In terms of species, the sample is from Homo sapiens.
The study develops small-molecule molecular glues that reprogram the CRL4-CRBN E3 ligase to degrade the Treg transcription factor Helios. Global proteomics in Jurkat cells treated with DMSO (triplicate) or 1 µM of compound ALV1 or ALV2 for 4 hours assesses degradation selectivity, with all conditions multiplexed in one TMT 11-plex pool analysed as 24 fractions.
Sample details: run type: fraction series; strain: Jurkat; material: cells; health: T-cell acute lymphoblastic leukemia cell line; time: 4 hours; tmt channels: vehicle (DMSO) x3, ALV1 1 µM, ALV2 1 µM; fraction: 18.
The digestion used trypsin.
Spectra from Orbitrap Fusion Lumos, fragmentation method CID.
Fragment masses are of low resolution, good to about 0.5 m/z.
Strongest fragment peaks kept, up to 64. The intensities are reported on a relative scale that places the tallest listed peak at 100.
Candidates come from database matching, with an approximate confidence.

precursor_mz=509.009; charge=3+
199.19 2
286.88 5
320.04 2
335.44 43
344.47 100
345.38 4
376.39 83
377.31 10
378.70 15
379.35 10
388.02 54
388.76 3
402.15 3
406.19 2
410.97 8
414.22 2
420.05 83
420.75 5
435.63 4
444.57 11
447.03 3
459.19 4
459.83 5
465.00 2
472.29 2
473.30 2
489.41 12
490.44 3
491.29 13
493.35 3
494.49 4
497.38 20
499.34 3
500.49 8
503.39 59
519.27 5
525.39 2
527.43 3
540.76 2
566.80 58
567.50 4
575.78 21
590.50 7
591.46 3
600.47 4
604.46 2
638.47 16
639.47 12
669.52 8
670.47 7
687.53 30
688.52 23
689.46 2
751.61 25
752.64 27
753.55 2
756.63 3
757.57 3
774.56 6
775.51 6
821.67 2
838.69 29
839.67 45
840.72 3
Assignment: [TMT6plex]-VPVLISPTLK[TMT6plex]
How sure: near certain
Modifications: a TMT 6/10/11-plex tag on the N-terminus and a TMT 6/10/11-plex tag on K10; Chemical formula: C67[13C]8H131N13[15N]2O17; Theoretical neutral mass: 1524.0056 Da; Share of listed intensity explained: 60%; Bond coverage: 7 of 9; Source protein: Tyrosine-protein kinase ABL2 (ABL2, P42684); Taxon: Homo sapiens; Observed mass: 1524.005 Da
Peak labels:
y2: 489.41
y3: 590.50
y4: 687.53
y4^2: 344.47
y5: 774.56
y5^2: 388.02
y6^2: 444.57
b3: 525.39
b4: 638.47
b5: 751.61
b6: 838.69
b6^2: 420.05
b9^2: 575.78
y4-H2O: 669.52
a3: 497.38
y1 or b5^2: 376.39
precursor-H2O^3: 503.39
y2 isotope: 490.44
y3 isotope: 591.46